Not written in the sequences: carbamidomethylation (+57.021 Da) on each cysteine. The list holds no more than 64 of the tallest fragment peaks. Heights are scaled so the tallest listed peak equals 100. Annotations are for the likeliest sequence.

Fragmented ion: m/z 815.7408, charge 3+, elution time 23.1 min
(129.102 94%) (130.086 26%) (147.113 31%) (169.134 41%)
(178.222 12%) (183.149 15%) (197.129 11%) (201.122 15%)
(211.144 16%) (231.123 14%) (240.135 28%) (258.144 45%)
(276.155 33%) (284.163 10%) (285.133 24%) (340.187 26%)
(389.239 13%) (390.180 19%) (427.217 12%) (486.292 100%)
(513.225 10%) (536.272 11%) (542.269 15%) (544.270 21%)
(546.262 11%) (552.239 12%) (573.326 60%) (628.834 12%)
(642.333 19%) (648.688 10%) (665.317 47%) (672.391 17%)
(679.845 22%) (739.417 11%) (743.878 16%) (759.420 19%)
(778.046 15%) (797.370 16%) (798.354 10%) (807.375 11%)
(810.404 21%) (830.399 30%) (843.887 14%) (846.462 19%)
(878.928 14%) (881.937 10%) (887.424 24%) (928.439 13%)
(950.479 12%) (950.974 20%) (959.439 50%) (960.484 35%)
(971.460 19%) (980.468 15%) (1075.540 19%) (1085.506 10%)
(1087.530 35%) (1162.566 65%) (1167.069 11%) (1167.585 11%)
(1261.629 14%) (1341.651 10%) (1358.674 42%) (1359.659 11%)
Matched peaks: 129.102 -> y1-H2O | 130.086 -> y1-NH3 | 147.113 -> y1 | 169.134 -> internal PV-CO | 183.149 -> internal PL-CO | 197.129 -> internal PV | 201.122 -> b2 | 211.144 -> internal PL | 240.135 -> b3-H2O | 258.144 -> b3 | 276.155 -> y2 | 285.133 -> internal HF | 340.187 -> internal PLE | 389.239 -> y3 | 427.217 -> internal SPLE | 486.292 -> y4 | 542.269 -> internal KHFE | 544.270 -> b9++ | 546.262 -> b5 | 573.326 -> y5 | 642.333 -> b11++ | 665.317 -> b6-H2O | 672.391 -> y6 | 679.845 -> y13++ | 743.878 -> y14++ | 759.420 -> y7 | 778.046 -> y21+++ | 830.399 -> b7 | 843.887 -> b15++ | 846.462 -> y8 | 881.937 -> y16++ | 887.424 -> b16++ | 928.439 -> b17-NH3++ | 950.479 -> y17++ | 950.974 -> y17++ 13C | 959.439 -> b8 | 960.484 -> y9 | 971.460 -> b18-H2O++ | 980.468 -> b18++ | 1075.540 -> y10 | 1087.530 -> b9 | 1162.566 -> y11 | 1261.629 -> y12 | 1341.651 -> y13-NH3 | 1358.674 -> y13
Sequence: ISGCKHFEKPVSDNSSVSPLEK
Estimated probability: 0.99
Modifications: only the fixed ones
Elemental formula: C105H169N29O36S
Calculated mass: 2444.2006 Da
Precursor mass error: -0.0 ppm
Observed mass: 2444.201 Da

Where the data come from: Recorded for this sample: run type: standard. Fragmentation was carried out by HCD. The peptides are synthetic standards.